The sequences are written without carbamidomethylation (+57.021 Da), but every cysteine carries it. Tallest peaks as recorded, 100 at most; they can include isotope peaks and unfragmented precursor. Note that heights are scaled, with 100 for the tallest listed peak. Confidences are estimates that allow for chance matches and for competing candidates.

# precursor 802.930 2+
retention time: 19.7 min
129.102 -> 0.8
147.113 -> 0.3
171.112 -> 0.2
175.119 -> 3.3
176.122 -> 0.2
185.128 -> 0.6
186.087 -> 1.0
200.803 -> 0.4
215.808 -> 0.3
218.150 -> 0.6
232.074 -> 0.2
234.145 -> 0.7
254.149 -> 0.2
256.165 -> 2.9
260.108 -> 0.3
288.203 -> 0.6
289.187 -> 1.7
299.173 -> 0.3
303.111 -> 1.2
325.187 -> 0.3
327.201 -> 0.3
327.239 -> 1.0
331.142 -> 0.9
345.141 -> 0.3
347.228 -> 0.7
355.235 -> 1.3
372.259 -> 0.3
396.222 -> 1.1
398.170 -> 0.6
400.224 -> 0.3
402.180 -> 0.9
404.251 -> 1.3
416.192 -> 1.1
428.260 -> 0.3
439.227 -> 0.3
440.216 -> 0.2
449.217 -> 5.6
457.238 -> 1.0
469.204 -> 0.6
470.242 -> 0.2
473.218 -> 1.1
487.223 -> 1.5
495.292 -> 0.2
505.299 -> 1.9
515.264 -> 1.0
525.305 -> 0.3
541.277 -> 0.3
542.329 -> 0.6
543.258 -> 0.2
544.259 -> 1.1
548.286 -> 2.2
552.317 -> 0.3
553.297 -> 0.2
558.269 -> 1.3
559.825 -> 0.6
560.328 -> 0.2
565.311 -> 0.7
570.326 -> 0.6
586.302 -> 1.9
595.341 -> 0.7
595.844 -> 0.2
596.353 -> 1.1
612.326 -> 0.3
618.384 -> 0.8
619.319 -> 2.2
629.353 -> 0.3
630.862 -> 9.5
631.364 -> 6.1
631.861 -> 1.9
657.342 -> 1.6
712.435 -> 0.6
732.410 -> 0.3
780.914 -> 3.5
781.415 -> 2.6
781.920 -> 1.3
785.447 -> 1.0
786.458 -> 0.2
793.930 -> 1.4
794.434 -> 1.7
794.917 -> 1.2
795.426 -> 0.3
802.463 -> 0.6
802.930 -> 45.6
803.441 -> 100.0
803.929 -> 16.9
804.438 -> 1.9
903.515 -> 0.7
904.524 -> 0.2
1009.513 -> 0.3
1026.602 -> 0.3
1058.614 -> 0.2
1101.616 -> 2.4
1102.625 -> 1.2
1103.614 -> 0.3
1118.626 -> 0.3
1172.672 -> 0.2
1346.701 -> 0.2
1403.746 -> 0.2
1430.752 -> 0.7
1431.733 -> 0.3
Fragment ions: y1 = 175.119; y4 = 428.260; y6 = 596.353; y11 = 1118.626; y11^2 = 559.825; y12^2 = 595.341; y13^2 = 630.862; b4 = 345.141; b6 = 487.223; b11 = 1009.513; b16 = 1430.752; y9-NH3 = 903.515; y11-NH3 = 1101.616; y12-NH3 = 1172.672; b5-H2O = 398.170; b6-H2O = 469.204; b15-H2O^2 = 657.342; precursor-H2O^2 = 793.930; precursor^2 = 802.930; internal PGV = 254.149; internal APGV = 325.187; y1 M+1 = 176.122; y11^2 M+1 = 560.328; y12^2 M+1 = 595.844; y13^2 M+1 = 631.364; y13^2 M+2 = 631.861; precursor-H2O^2 M+1 = 794.434; y9-NH3 M+1 = 904.524; y11-NH3 M+1 = 1102.625
Best match: TGADAAPTPARPAPGVR
Assignment confidence: 0.90
Modifications: none
Matched intensity: 32%
Bond coverage: 6 of 16
From protein: Membrane protein insertase YidC (FRAAL6881, Q0RAN7)
Location: 276-292
Taxon: Frankia alni
Stretches of unproven order: T1-D4, P7-R11, P12-A13, P14-V16

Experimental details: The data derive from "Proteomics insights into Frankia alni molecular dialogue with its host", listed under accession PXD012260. Organism of origin: Frankia alni ACN14a. Experimental condition: strain: ACN14a. Cleaved with trypsin. Measured on Q Exactive.